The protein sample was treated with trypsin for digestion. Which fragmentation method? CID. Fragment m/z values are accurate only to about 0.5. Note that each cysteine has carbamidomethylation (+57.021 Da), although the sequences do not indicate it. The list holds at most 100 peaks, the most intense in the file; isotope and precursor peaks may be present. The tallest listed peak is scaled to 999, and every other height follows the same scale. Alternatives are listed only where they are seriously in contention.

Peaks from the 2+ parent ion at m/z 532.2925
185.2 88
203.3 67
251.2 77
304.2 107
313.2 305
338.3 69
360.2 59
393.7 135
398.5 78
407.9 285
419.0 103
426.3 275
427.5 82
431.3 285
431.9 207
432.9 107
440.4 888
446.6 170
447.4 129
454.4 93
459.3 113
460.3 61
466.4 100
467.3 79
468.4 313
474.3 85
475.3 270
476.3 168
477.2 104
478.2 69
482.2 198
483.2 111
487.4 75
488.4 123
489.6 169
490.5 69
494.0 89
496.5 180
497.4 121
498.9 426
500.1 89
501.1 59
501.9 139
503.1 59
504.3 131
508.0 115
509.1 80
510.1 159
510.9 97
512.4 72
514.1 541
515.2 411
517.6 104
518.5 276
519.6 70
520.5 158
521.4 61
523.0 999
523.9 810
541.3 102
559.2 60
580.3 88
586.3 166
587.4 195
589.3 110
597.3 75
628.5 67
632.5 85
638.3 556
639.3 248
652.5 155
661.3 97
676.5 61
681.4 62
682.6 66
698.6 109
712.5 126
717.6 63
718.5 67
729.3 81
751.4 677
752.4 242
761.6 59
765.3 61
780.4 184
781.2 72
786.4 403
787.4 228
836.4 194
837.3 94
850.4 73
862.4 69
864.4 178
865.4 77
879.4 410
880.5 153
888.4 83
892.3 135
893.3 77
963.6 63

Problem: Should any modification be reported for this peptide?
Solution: No, nothing to report.

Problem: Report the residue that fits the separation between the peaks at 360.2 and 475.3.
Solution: They sit 115.1 apart, and that matches aspartate (D) (residue mass 115.0).

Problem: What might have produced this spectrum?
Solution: ALQLYDAAAK
How sure: 0.99

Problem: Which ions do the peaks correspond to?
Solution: 185.2 (b2), 313.2 (b3), 360.2 (y4), 426.3 (b4), 427.5 (b4 iso1), 440.4 (y8^2), 475.3 (y5), 523.0 (p-18^2), 589.3 (b5), 638.3 (y6), 639.3 (y6 iso1), 751.4 (y7), 752.4 (y7 iso1), 862.4 (y8-17), 879.4 (y8), 880.5 (y8 iso1)

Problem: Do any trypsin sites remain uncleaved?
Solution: Missed cleavages: none.

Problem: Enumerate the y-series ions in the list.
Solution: y4, y5, y6, y7 and y8.

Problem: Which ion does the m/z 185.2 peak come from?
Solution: m/z 185.2 is assigned as b2, that is, the first 2 residues (AL), charge 1+.